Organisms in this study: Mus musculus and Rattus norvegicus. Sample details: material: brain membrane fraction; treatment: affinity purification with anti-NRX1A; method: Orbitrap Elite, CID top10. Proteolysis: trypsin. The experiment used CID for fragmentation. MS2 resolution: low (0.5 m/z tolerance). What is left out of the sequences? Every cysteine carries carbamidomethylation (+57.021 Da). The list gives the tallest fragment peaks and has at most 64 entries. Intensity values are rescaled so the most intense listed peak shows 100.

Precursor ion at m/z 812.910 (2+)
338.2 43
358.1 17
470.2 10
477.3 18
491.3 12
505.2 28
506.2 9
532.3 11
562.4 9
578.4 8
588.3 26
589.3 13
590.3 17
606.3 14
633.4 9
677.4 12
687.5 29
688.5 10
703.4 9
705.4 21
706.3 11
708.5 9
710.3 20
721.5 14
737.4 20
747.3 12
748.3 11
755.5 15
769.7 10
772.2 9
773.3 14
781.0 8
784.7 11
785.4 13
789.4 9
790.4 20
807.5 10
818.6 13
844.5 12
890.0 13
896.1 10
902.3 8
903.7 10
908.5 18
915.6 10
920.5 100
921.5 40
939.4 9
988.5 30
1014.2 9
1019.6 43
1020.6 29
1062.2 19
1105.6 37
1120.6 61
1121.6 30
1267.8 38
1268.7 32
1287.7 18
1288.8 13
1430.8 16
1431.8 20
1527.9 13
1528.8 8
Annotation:
mz,ion
338.2,y2
710.3,y5
807.5,y6
920.5,y7
1019.6,y8
1120.6,y9
1267.8,y10
1430.8,y11
358.1,b3
505.2,b4
606.3,b5
705.4,b6
818.6,b7
915.6,b8
1287.7,b11
588.3,b5-H2O
687.5,b6-H2O
477.3,a4
578.4,a5
677.4,a6
790.4,y6-NH3 or a7
506.2,b4 isotope
589.3,b5-H2O isotope
688.5,b6-H2O isotope
706.3,b6 isotope
921.5,y7 isotope
1020.6,y8 isotope
1121.6,y9 isotope
1268.7,y10 isotope
1288.8,b11 isotope
Plausible peptides:
1. PPYFTVLPGWEYR | 0.99
Modified residues: none
Theoretical neutral mass: 1623.8086 Da
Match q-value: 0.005
Cleavage: one end was not made by the enzyme
Order not shown by the fragments: G9-E11, Y12-R13